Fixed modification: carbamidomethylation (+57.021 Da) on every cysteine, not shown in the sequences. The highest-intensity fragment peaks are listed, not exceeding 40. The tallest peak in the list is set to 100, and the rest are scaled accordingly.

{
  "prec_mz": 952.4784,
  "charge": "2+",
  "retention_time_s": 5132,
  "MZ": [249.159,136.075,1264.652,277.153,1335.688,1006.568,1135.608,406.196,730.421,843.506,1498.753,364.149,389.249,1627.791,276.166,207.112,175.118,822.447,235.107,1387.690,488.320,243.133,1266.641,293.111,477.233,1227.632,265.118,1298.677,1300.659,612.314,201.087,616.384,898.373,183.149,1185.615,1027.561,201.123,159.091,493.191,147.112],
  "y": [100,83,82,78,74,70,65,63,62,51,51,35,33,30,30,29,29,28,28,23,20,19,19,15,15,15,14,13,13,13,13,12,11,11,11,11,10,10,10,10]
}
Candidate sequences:
1. YLEYAEEYLNQVLTR: 0.99
PTMs: none; Elemental formula: C87H130N20O28; Monoisotopic mass: 1902.9363 Da; Error: +3.1 ppm; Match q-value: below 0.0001; Order not fixed by the main ion series: Y1-L2
Ion assignments: imm Y 136.075, y1 175.118, internal AE 201.087, internal YA-CO 207.112, internal YA 235.107, internal LE 243.133, a2 249.159, internal EY-CO 265.118, y2 276.166, b2 277.153, internal EY 293.111, internal EYA 364.149, y3 389.249, b3 406.196, internal LEYA 477.233, y4 488.320, internal EYAE 493.191, y5 616.384, y6 730.421, y7 843.506, b7 898.373, y8 1006.568, y9 1135.608, y10 1264.652, y11 1335.688, y12 1498.753, y13 1627.791

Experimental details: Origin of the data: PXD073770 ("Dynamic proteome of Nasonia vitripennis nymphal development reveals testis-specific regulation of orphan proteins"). Source organism: Nasonia vitripennis. The protease here was trypsin. Analysis was carried out on Q Exactive HF.